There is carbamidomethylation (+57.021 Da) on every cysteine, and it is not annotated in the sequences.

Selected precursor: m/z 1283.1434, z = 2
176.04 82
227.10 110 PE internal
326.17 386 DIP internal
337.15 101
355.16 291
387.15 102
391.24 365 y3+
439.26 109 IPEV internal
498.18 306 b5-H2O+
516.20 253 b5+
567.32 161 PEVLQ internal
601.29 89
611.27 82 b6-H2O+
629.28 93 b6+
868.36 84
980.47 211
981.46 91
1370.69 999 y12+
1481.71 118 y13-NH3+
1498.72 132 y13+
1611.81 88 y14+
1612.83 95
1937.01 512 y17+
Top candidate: EDGVDIPEVLQPFMGGETFLPFK, probability 90%
Modifications: none | Calculated monoisotopic mass: 2564.2509 Da | Error: +8.3 ppm | Share of listed intensity explained: 76% | Bonds covered: 6 of 22 | Neutral mass: 2564.272 Da

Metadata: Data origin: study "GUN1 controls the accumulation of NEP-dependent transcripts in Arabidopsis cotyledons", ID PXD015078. Taxon: Arabidopsis thaliana. The sample: strain: Col-0; genotype: wild type; material: seedlings (cotyledons); treatment: lincomycin; time: 6 days after sowing; extract: soluble protein fraction. enzyme=trypsin. Spectra from Q Exactive.